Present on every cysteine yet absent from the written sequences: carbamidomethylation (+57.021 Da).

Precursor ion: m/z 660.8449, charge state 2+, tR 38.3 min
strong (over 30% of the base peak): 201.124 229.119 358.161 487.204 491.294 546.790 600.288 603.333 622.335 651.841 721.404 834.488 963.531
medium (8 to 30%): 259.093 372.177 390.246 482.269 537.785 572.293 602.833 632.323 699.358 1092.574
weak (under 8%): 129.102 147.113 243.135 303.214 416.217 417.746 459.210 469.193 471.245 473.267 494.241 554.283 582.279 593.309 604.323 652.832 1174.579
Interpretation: DLEELVMTSRK, probability 99%
Mods: none
Molecular formula: C55H97N15O20S
Bonds covered: 10 of 10
Observed mass: 1319.675 Da
Residues the ladder does not order: none
What each peak is: {"y_5": 622.335, "y_6": 721.404, "b_4": 487.204, "a_2": 201.124, "y_9²⁺": 546.790, "b_2": 229.119, "b_5": 600.288, "y_7": 834.488, "b_3": 358.161, "precursor-H2O²⁺": 651.841, "y_4": 491.294, "y_10²⁺": 603.333, "y_8": 963.531, "y_9": 1092.574, "internal-EE": 259.093, "b_6": 699.358, "y_8²⁺": 482.269, "y_3": 390.246, "internal-LEE": 372.177, "y_9-H2O²⁺": 537.785, "a_5": 572.293, "b_4-H2O": 469.193, "y_1": 147.113, "a_4": 459.210, "y_8-H2O²⁺": 473.267, "y_7²⁺": 417.746, "b_10": 1174.579, "y_1-H2O": 129.102, "internal-LE": 243.135, "b_5-H2O": 582.279, "y_5-H2O": 604.323, "internal-EELV": 471.245, "y_2": 303.214}

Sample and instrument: Recorded for this sample: run type: standard. Fragment ions were generated by HCD. Source: synthetic peptides.